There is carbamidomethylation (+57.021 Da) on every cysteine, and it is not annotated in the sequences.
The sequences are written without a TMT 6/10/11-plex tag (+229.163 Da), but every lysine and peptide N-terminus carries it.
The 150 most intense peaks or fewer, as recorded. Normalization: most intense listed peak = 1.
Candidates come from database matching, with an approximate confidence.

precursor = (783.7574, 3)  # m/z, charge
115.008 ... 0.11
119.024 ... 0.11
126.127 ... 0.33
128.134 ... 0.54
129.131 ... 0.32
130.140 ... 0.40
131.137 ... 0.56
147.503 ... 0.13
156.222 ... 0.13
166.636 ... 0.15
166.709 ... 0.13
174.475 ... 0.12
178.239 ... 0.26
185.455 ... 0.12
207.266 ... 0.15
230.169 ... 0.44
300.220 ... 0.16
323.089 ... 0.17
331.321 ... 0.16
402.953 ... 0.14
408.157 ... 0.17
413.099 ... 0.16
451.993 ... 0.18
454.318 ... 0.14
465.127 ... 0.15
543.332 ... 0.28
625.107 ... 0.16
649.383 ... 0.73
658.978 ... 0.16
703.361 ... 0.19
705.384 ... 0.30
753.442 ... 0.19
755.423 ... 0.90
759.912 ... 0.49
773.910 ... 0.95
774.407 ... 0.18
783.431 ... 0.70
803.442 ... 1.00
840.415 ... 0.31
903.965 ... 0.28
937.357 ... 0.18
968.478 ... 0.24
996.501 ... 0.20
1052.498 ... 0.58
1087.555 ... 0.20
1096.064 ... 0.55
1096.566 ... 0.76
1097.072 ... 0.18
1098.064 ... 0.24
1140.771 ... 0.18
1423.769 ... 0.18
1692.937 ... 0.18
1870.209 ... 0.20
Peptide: ALECHPDKHPENSK 0.99
PTMs: only the fixed ones
Calculated mass: 2348.2515 Da
Intensity explained: 53%
Bond coverage: 7 of 13
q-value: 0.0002
Protein: J domain-containing protein (DNAJC12, A0ABI7Z2U6)
Protein positions: 38-51
Organism: Felis catus
Observed mass: 2348.250 Da
Order taken from the database: A1-L2, P6-D7, P10-K14
What each peak is: 126.127 = reporter, 128.134 = reporter, 129.131 = reporter, 130.140 = reporter, 131.137 = reporter, 230.169 = whole tag, 543.332 = b3, 649.383 = y7++, 703.361 = b4, 705.384 = b8++, 755.423 = y9++, 773.910 = b9++, 774.407 = b9++ M+1, 803.442 = y5, 840.415 = b5, 903.965 = y11++, 968.478 = y12++, 1052.498 = b7

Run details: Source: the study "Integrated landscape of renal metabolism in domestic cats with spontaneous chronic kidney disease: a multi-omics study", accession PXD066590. Material from Felis catus was analysed. Protein digestion was performed with trypsin. The peptides were measured on Orbitrap Fusion Lumos.